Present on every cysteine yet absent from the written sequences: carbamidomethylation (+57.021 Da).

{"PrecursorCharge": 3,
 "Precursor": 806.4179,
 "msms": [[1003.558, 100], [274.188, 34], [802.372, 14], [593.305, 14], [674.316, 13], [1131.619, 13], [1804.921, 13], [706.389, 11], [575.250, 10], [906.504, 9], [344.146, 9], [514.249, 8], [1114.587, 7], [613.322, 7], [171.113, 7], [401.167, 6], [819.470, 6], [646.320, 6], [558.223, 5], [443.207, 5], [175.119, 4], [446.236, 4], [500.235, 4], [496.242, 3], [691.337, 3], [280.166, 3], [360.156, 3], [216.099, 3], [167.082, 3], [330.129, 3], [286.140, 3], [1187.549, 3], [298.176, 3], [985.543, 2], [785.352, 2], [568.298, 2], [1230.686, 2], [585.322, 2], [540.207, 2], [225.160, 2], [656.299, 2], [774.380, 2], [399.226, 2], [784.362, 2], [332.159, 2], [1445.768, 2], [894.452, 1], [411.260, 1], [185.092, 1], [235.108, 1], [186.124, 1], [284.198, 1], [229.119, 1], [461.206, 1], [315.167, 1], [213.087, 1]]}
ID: AVLDDVPN[+0.9840]FTNVQPSLLFGDVR
Certainty: 80%
Other candidates: AVLDDVPNFTN[+0.9840]VQPSLLFGDVR (confidence 15%)
Interpreted peaks (best match):
167.082 int. PS-18
171.113 b2
175.119 y1
185.092 int. PS
213.087 int. PN[+0.9840]
216.099 int. TN
229.119 int. LD
274.188 y2
280.166 int. PSL-18
284.198 b3
298.176 int. PSL
315.167 int. TNV
330.129 int. DDV
344.146 int. LDD
360.156 int. PN[+0.9840]F
399.226 b4
411.260 int. PSLL
446.236 y4
461.206 int. PN[+0.9840]FT
496.242 b5-18
514.249 b5
575.250 int. PN[+0.9840]FTN
585.322 a6
593.305 y5
613.322 b6
674.316 int. PN[+0.9840]FTNV
706.389 y6
819.470 y7
894.452 y16-17^2+
906.504 y8
985.543 y9-18
1003.558 y9
1114.587 y10-17
1131.619 y10
1187.549 b11
1230.686 y11
1445.768 y13
1804.921 y16

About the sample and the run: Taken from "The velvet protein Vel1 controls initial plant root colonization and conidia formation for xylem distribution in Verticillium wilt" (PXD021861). The biological source of the sample is Verticillium dahliae JR2. Sample conditions: strain: JR2; material: mycelium; medium: potato dextrose medium; time: 72 h growth; extract: GFP-Trap affinity pull-down. The sample was digested using trypsin. Acquisition was done on Q Exactive HF. Multiply charged fragments may be listed at their singly charged m/z, since the data were charge-deconvoluted.